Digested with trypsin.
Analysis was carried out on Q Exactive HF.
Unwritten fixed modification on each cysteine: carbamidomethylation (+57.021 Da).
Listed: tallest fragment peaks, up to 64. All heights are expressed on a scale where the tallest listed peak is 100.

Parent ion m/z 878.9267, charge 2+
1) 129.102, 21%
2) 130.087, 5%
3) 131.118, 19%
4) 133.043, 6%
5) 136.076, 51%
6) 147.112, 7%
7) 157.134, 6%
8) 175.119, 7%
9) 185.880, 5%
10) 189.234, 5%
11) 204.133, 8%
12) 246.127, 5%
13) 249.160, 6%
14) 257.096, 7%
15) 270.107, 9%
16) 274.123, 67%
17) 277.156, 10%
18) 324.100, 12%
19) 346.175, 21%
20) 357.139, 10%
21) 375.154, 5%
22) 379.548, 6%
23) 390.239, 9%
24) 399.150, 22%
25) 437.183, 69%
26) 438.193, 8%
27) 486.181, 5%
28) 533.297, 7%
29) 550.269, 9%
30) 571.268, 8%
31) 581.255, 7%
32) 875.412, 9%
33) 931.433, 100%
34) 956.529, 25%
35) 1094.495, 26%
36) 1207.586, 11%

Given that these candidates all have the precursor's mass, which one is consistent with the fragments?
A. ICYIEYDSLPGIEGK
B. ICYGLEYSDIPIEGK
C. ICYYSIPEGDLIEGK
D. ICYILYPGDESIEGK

D (ICYILYPGDESIEGK).

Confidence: confident, 99%
Labelled peaks:
ion	m/z
y1-H2O	129.102
y1-NH3	130.087
imm C(cam)	133.043
imm Y	136.076
y1	147.112
y2	204.133
a2	246.127
int YI-CO	249.160
int PGD	270.107
b2	274.123
int YI	277.156
int CY	324.100
int YIL	390.239
int PGDE	399.150
b3	437.183
int PGDES	486.181
y5	533.297
b4	550.269
y9	931.433
y10	1094.495
y11	1207.586